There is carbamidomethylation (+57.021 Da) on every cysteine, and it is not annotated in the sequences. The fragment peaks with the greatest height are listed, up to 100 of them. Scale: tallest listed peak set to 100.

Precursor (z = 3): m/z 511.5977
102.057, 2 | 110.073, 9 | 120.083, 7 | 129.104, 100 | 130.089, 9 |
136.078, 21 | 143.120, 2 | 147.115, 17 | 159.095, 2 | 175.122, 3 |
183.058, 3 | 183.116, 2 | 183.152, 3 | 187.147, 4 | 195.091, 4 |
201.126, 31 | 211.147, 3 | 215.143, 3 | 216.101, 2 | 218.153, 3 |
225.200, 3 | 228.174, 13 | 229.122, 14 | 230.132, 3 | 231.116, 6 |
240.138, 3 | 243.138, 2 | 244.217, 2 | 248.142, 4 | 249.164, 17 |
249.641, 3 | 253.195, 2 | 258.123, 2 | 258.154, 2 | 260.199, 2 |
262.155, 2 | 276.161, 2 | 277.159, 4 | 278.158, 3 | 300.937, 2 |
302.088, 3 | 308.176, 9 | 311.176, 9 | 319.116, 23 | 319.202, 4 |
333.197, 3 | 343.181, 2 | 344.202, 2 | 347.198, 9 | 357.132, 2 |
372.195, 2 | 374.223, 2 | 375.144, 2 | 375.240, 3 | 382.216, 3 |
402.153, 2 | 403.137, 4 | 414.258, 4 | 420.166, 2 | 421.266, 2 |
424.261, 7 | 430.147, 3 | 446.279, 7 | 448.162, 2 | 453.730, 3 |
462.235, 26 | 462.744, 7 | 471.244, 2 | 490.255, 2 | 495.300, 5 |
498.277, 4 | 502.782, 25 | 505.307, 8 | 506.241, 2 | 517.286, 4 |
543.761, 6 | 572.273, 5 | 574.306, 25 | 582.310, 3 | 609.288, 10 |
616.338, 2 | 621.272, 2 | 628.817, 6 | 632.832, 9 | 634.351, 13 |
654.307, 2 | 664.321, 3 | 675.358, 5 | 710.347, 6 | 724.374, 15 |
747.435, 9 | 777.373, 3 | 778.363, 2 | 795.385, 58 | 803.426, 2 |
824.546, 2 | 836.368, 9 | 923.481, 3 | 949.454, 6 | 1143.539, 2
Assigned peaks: 110.07 Imm-H, 129.10 y1-H2O+, 130.09 y1-NH3+, 136.08 Imm-Y, 147.12 y1+, 249.16 a2+, 277.16 b2+, 278.16 y2+, 506.24 y4+, 543.76 y9++, 572.27 y10++, 621.27 y5+, 628.82 y11++, 710.35 y12++, 836.37 y7+, 949.45 y8+, 1143.54 y10+
Call: IYLGHLSQDNNMK [99%]
PTMs: none
Monoisotopic mass: 1531.7453 Da
Mass error: +16.9 ppm
Matched intensity: 31%
Bonds covered: 10 of 12
Observed mass: 1531.771 Da
Order not shown by the fragments: S7-Q8
Probably co-isolated: QFIESVTAK (2+), giving 218.15 y2+, 319.20 y3+, 505.31 y5+, 634.35 y6+, 747.44 y7+

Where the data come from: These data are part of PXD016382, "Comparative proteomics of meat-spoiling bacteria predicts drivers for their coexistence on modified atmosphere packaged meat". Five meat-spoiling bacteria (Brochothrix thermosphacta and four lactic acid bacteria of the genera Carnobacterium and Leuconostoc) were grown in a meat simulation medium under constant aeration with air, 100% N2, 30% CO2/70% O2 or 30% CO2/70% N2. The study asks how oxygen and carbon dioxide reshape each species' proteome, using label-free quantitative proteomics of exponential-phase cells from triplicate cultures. Sample conditions: material: bacterial cells; medium: meat simulation medium; time: exponential growth phase. Proteolysis: trypsin. Run on Q Exactive HF-X, fragmented with HCD.